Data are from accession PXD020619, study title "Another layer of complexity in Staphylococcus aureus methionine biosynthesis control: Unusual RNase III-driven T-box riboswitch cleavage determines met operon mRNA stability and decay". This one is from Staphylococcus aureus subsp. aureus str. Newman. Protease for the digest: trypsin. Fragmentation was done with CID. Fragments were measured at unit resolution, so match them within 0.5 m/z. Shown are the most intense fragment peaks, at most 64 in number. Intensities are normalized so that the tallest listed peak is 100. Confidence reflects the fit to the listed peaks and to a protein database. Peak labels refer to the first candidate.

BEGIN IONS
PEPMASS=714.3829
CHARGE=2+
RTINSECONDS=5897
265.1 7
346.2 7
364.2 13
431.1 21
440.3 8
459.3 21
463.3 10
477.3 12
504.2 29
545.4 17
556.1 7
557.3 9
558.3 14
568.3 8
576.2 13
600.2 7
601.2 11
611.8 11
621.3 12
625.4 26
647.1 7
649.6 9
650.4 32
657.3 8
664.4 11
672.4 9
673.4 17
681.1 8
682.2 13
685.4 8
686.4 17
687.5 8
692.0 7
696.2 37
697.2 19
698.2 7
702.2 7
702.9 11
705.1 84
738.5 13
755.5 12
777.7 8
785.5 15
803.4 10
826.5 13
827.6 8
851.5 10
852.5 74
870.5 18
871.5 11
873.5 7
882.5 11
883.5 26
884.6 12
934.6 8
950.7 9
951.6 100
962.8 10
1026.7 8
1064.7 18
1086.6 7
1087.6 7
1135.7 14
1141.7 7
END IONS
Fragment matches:
625.4,y5
738.5,y6 +L
852.5,y7 +N
951.6,y8 +V
1064.7,y9 +I
1135.7,y10 +A
568.3,y10++
364.2,b3 +EYA
477.3,b4 +I
576.2,b5 +V
803.4,b7 +NL
934.6,y8-NH3
346.2,b3-H2O
459.3,b4-H2O
558.3,b5-H2O
672.4,b6-H2O
673.4,b6-NH3
785.5,b7-H2O
1141.7,b10-H2O
265.1,a2
705.1,precursor-H2O++
Call: EYAIVNLDQLNK[Label:13C(6)15N(2)] (0.99)
Monoisotopic mass: 1426.7547 Da | Precursor error: -2.4 ppm | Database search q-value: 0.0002